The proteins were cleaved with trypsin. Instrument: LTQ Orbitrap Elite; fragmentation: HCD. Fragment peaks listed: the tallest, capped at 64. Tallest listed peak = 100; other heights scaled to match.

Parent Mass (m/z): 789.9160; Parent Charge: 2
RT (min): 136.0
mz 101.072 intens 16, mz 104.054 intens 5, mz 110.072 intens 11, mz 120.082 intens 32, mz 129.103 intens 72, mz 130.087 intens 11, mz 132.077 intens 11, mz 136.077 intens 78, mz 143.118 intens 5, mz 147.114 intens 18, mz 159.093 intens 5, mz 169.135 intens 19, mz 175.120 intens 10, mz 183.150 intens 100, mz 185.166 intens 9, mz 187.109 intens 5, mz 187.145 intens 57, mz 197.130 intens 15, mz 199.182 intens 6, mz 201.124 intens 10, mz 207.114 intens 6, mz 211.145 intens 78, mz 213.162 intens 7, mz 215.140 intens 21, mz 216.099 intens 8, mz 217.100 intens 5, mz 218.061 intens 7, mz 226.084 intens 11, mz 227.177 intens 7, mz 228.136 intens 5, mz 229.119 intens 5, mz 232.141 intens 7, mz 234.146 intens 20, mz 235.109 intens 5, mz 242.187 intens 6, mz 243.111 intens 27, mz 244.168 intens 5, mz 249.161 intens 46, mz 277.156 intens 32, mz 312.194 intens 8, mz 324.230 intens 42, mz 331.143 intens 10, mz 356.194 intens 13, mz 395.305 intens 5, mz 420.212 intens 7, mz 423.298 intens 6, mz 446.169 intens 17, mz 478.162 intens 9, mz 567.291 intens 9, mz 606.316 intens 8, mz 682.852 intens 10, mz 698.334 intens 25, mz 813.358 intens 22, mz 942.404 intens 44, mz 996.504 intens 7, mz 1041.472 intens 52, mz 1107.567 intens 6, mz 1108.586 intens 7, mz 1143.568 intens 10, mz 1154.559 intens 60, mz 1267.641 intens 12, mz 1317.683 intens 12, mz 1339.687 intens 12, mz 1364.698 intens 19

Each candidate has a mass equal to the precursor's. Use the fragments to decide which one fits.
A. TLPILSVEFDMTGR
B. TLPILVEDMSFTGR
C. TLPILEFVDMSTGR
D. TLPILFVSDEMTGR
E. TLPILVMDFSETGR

Answer: B

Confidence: 99%
Matched peaks: 1154.559 y10; 187.145 a2; 1041.472 y9; 942.404 y8; 324.230 int LPI; 120.082 F immonium; 698.334 y6; 813.358 y7; 215.140 b2; 1364.698 y12; 197.130 b2-H2O; 1267.641 y11; 682.852 y12++; 175.120 y1; 567.291 y5; 312.194 b3; 232.141 y2; 423.298 int PILV; 104.054 M immonium